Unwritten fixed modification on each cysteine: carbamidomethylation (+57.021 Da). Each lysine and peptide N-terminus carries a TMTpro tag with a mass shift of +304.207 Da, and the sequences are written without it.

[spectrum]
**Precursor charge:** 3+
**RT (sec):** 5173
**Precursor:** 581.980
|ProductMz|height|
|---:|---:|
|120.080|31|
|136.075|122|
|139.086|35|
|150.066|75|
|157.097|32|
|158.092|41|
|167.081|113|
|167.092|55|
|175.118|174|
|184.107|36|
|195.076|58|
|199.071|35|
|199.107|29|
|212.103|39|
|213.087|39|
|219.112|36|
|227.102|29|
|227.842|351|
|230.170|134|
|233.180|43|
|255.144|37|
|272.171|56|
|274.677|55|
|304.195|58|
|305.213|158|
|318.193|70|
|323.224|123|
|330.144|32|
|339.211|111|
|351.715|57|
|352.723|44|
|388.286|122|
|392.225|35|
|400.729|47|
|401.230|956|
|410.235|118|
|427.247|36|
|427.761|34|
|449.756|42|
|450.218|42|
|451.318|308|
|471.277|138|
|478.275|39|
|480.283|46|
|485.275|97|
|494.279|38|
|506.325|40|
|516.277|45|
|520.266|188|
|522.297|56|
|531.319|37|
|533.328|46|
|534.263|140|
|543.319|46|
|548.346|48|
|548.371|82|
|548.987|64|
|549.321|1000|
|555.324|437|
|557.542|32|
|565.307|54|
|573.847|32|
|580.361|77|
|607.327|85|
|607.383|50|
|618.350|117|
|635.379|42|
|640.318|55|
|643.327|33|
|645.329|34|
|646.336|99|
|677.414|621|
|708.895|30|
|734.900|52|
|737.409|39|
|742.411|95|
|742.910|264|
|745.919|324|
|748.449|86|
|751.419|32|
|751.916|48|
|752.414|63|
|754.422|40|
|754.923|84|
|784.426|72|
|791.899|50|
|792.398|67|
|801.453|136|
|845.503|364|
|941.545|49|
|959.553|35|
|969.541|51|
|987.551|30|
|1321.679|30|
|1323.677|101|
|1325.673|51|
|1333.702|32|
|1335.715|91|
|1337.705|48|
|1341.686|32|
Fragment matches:
m/z 549.321: prec-H3PO4+++
m/z 401.230: b5-H3PO4++
m/z 677.414: y3
m/z 845.503: y5
m/z 451.318: y1
m/z 305.213: tag ion
m/z 534.263: b7++
m/z 801.453: b5-H3PO4
m/z 618.350: b3-NH3
m/z 339.211: y3++
m/z 485.275: b7-H3PO4++
m/z 748.449: y4
m/z 580.361: y2
m/z 318.193: b3++
m/z 274.677: b2++
m/z 969.541: b7-H3PO4
m/z 607.383: a3
m/z 548.346: b2
m/z 450.218: b5++
m/z 449.756: b6-H3PO4++
m/z 635.379: b3
m/z 531.319: b2-NH3
m/z 199.107: int PE-CO
m/z 227.102: int PE
Top hit: SRSPS(+79.97)PAPEK
Est. probability: 99%
Also possible: none
Formula: C60[13C]14H125N16[15N]4O25P
Calculated mass: 1742.9213 Da
Bonds covered: 7 of 9
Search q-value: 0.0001
Protein's organism: Homo sapiens
Neutral mass: 1742.918 Da

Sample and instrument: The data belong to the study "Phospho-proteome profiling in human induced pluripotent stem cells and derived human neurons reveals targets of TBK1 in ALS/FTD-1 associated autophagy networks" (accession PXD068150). The material is from Homo sapiens. Sample conditions: method: TMTpro 18-plex, Orbitrap HCD MS2. The digestion used trypsin. Fragmentation was done with HCD.